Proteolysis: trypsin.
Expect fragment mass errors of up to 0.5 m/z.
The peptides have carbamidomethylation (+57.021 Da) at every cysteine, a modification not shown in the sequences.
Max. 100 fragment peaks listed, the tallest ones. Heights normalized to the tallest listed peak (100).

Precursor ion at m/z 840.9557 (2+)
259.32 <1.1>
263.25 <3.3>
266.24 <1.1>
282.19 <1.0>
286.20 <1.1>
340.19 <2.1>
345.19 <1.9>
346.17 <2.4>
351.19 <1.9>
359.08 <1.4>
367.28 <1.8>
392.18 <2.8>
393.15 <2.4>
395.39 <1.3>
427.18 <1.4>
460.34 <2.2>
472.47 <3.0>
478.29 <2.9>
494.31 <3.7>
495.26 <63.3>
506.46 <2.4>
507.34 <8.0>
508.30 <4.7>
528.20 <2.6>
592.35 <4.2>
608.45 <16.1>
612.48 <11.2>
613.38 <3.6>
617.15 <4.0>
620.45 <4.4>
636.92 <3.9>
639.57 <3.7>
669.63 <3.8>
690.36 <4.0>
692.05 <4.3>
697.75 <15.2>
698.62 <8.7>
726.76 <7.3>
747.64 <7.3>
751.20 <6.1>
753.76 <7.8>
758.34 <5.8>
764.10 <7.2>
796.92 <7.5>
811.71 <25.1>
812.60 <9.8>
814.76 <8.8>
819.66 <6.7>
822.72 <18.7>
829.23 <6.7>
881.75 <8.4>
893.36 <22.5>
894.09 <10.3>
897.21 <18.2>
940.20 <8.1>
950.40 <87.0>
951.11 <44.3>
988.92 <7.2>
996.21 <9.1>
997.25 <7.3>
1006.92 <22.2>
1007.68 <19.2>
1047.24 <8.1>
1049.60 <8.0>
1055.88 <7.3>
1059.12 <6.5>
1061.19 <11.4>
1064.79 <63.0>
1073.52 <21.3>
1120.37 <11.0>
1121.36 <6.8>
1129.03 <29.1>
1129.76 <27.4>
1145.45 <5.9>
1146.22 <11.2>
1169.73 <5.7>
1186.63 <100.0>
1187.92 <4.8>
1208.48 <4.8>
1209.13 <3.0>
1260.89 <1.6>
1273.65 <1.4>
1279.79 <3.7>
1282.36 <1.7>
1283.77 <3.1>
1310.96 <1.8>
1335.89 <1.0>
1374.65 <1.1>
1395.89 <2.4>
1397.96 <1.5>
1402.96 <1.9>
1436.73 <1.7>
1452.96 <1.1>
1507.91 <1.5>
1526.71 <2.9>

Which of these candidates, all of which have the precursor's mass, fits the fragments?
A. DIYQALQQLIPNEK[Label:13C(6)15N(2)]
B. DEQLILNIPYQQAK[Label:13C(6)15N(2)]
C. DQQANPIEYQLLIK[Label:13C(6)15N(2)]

Option A, DIYQALQQLIPNEK[Label:13C(6)15N(2)].

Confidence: 0.95
Fragment annotation:
| m/z | ion |
|---|---|
| 495.26 | y4 |
| 608.45 | y5 |
| 392.18 | b3 |
| 1073.52 | b9 |
| 1186.63 | b10 |
| 1283.77 | b11 |
| 1526.71 | b13 |
| 478.29 | y4-NH3 |
| 1169.73 | b10-NH3 |